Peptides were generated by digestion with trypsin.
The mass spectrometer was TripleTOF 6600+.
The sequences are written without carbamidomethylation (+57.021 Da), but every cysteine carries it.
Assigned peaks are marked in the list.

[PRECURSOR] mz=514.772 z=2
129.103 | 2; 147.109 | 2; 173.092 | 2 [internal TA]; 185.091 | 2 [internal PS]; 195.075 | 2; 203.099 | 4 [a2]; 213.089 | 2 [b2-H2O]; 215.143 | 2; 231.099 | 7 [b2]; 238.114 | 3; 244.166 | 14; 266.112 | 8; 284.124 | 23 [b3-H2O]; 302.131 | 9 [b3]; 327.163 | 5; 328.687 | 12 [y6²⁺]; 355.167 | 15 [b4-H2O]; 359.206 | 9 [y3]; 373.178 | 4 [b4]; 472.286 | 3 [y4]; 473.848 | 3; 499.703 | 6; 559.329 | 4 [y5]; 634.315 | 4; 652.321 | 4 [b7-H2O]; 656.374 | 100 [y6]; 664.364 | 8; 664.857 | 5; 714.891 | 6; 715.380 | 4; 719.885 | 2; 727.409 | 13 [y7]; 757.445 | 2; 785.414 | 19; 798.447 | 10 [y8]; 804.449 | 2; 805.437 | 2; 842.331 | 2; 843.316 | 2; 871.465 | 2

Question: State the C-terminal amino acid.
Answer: Residue: arginine (R).

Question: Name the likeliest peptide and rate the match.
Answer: ETAAPSLPSR (99%)

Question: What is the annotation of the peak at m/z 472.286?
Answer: The signal at m/z 472.286 is annotated y4: the last 4 residues (LPSR), charge 1+.

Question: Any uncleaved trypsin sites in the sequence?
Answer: No, none.

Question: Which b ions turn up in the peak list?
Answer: b2, b3 and b4.